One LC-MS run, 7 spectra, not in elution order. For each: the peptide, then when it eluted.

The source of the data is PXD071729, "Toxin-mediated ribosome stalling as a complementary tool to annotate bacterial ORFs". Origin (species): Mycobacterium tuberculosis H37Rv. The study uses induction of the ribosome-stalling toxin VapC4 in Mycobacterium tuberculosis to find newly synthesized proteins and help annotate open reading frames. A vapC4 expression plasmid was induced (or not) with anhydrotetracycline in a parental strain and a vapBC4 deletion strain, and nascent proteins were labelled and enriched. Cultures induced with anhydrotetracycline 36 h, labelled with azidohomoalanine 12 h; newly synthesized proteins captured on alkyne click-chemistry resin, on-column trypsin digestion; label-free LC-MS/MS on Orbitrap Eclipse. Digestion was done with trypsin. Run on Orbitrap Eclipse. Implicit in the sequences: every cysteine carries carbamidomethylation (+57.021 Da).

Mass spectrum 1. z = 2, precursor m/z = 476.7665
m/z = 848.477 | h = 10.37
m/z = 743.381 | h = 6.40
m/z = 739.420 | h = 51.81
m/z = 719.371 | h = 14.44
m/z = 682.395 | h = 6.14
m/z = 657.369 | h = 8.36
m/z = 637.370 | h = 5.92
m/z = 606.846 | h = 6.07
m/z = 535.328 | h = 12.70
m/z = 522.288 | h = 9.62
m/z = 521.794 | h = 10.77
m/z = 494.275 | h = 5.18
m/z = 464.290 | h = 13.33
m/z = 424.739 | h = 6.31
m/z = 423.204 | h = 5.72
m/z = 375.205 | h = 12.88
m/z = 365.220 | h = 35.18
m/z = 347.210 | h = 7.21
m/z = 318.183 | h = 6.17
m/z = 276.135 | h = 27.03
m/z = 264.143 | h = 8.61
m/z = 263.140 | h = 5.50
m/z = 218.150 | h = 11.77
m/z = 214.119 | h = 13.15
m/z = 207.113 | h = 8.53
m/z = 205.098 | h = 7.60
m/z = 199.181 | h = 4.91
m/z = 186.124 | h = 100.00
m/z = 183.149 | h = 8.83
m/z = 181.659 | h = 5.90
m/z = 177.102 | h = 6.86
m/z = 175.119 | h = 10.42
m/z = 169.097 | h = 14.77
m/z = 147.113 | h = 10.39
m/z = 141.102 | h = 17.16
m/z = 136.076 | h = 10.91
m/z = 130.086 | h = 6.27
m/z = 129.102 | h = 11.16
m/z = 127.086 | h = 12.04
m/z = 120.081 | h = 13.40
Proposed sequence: NVGFAVFAK
Probability correct: 99%
Explained peaks:
147.113: y1
218.150: y2
365.220: y3
464.290: y4
535.328: y5
682.395: y6
739.420: y7
214.119: b2
129.102: y1-H2O
130.086: y1-NH3
347.210: y3-H2O
186.124: a2
177.102: internal GF-CO
205.098: internal GF
276.135: internal GFA
318.183: internal FAV
375.205: internal VGFA
120.081: imm. F
Retention time: 82.6 min

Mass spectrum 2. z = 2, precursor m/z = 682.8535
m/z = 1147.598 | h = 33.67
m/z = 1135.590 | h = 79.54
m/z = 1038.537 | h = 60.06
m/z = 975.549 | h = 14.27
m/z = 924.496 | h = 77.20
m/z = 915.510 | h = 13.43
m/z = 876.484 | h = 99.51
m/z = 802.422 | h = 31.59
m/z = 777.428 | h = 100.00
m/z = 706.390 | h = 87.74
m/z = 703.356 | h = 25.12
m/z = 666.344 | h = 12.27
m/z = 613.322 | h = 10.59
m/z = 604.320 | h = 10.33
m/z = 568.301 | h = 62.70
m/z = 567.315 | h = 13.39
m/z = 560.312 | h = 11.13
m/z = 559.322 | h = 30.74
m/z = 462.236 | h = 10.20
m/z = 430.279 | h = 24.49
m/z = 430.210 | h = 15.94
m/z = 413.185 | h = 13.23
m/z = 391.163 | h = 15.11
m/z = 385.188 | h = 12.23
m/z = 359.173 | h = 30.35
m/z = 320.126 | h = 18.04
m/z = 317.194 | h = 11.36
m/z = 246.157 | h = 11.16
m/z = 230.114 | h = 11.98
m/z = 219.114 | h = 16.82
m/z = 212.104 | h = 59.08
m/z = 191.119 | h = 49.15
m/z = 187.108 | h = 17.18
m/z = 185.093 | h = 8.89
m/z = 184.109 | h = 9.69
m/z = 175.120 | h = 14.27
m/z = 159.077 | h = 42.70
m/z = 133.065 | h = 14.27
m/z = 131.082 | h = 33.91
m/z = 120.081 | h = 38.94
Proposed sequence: SAAPNFAFELAAR
Probability correct: 99%
Explained peaks:
175.120: y1
246.157: y2
317.194: y3
430.279: y4
559.322: y5
706.390: y6
777.428: y7
924.496: y8
1038.537: y9
1135.590: y10
568.301: y10²⁺
159.077: b2
230.114: b3
212.104: b3-H2O
131.082: a2
191.119: internal FA-CO
219.114: internal FA
359.173: internal PNF
430.210: internal APNF
120.081: imm. F
Retention time: 92.0 min

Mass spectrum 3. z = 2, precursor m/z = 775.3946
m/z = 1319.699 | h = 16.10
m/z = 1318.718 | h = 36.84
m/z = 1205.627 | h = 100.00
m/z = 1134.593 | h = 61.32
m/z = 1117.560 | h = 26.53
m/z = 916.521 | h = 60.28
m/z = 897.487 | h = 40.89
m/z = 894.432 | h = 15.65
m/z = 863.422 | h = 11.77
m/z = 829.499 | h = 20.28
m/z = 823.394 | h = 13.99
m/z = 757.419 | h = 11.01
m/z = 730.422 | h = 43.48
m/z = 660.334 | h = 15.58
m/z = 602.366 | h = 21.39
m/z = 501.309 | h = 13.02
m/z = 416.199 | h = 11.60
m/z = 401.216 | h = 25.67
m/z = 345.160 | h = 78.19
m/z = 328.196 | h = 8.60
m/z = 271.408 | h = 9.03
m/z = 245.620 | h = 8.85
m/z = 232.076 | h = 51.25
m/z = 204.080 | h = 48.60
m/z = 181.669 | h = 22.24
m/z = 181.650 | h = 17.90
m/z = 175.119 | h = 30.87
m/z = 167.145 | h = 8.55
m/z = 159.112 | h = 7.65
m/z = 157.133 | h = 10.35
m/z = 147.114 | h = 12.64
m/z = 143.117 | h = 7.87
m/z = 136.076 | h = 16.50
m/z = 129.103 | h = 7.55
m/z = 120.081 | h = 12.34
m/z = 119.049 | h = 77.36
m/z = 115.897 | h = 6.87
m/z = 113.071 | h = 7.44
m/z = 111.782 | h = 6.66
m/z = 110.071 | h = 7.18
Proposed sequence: CALAW[Dioxidation]SVQTAALAR
Probability correct: 90%
Explained peaks:
175.119: y1
501.309: y5
602.366: y6
730.422: y7
829.499: y8
916.521: y9
1134.593: y10
1205.627: y11
1318.718: y12
232.076: b2
345.160: b3
416.199: b4
1117.560: y10-NH3
204.080: a2
Retention time: 84.7 min

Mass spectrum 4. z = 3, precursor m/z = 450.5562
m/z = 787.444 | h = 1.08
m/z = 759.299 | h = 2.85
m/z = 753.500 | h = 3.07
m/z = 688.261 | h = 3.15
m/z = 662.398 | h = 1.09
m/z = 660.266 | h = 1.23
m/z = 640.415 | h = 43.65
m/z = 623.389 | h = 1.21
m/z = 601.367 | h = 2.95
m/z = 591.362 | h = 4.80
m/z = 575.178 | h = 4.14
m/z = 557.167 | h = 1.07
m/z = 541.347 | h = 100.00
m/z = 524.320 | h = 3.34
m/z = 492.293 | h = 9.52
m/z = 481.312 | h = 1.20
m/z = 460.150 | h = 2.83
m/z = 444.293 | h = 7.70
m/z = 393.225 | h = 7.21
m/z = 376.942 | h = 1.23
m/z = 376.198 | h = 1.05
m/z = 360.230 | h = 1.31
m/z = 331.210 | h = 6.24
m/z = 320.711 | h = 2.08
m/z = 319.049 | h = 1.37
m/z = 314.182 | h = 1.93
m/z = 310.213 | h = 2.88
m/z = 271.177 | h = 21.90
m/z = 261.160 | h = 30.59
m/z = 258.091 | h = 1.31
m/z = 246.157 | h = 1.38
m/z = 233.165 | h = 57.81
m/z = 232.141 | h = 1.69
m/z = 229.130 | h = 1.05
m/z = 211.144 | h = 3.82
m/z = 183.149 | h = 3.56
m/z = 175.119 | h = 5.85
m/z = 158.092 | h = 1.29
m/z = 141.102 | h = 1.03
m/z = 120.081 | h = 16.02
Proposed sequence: DPCSDIAVVFAR
Probability correct: 99%
Explained peaks:
175.119: y1
246.157: y2
393.225: y3
492.293: y4
591.362: y5
662.398: y6
460.150: b4
575.178: b5
688.261: b6
759.299: b7
158.092: y1-NH3
229.130: y2-NH3
376.198: y3-NH3
557.167: b5-H2O
660.266: a6
120.081: imm. F
Retention time: 91.9 min

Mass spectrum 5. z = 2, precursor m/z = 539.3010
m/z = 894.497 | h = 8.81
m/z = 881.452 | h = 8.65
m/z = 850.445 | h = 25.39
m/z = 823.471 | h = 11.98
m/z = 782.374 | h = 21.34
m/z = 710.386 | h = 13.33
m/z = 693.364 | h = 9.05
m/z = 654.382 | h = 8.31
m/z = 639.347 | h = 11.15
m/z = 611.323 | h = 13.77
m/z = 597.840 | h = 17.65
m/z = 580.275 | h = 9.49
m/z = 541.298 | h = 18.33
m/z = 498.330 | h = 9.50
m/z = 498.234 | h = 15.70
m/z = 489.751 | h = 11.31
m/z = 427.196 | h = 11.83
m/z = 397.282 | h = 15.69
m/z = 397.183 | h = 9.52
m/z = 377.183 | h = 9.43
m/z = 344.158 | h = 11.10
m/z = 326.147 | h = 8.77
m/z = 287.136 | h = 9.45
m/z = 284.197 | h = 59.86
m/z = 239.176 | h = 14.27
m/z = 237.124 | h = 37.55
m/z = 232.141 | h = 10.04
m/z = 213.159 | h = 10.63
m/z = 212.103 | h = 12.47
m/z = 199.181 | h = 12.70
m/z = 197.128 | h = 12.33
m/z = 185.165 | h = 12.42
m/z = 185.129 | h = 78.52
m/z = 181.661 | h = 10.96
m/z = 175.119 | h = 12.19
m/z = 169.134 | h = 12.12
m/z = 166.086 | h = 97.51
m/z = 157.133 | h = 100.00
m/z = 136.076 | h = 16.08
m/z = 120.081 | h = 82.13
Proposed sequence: AIVLTGQGTAF
Probability correct: 99%
Explained peaks:
166.086: y1
237.124: y2
580.275: y6
185.129: b2
284.197: b3
397.282: b4
498.330: b5
377.183: y4-H2O
823.471: b9-H2O
894.497: b10-H2O
157.133: a2
185.165: internal IV-CO
213.159: internal IV
287.136: internal TGQ
344.158: internal TGQG
120.081: imm. F
Retention time: 88.0 min

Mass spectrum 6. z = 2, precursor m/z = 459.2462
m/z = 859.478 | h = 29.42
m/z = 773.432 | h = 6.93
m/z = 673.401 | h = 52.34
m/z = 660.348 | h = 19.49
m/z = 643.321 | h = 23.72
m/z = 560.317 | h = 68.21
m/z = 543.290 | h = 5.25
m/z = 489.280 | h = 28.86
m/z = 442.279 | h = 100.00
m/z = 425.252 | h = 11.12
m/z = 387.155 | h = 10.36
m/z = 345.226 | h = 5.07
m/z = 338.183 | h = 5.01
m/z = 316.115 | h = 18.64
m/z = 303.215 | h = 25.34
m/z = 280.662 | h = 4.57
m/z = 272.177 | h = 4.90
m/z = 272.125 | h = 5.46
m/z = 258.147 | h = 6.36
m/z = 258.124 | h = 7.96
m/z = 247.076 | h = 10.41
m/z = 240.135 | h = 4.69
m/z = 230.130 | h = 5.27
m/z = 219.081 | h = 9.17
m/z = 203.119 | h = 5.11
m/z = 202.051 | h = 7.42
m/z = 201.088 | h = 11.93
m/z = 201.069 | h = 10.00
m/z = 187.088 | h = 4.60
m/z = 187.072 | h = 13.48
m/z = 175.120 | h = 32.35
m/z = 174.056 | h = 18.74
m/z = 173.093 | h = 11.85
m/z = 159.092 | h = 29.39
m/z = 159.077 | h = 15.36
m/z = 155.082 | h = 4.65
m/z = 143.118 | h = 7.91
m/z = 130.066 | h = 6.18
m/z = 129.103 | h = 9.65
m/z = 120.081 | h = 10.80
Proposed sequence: SGLW[Dioxidation]PGLR
Probability correct: 90%
Explained peaks:
175.120: y1
345.226: y3
442.279: y4
660.348: y5
773.432: y6
258.147: b3
425.252: y4-NH3
643.321: y5-NH3
240.135: b3-H2O
159.092: imm. W
Retention time: 70.9 min

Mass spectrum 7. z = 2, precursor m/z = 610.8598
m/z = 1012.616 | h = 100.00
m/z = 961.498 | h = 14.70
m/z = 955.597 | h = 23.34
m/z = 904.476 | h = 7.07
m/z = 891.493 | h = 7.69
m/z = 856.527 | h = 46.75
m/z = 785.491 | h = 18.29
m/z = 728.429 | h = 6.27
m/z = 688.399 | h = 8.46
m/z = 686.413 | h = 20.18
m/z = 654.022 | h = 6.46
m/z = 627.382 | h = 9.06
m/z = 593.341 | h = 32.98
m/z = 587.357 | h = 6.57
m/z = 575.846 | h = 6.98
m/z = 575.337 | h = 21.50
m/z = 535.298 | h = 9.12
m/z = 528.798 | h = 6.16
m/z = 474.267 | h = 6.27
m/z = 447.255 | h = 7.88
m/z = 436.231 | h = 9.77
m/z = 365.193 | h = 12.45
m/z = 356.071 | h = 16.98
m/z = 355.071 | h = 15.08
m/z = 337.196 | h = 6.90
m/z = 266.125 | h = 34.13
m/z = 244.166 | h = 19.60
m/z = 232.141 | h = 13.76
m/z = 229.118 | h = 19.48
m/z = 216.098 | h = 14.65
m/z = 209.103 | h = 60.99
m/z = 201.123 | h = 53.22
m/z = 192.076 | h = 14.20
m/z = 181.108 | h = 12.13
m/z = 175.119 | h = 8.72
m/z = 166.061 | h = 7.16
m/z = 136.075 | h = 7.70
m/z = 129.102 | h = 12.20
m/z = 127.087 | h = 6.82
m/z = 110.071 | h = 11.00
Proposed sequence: AHGVAVVILEGR
Probability correct: 99%
Explained peaks:
175.119: y1
232.141: y2
474.267: y4
587.357: y5
686.413: y6
785.491: y7
856.527: y8
955.597: y9
1012.616: y10
575.337: y11²⁺
209.103: b2
266.125: b3
365.193: b4
436.231: b5
535.298: b6
181.108: a2
337.196: a4
110.071: imm. H
Retention time: 68.5 min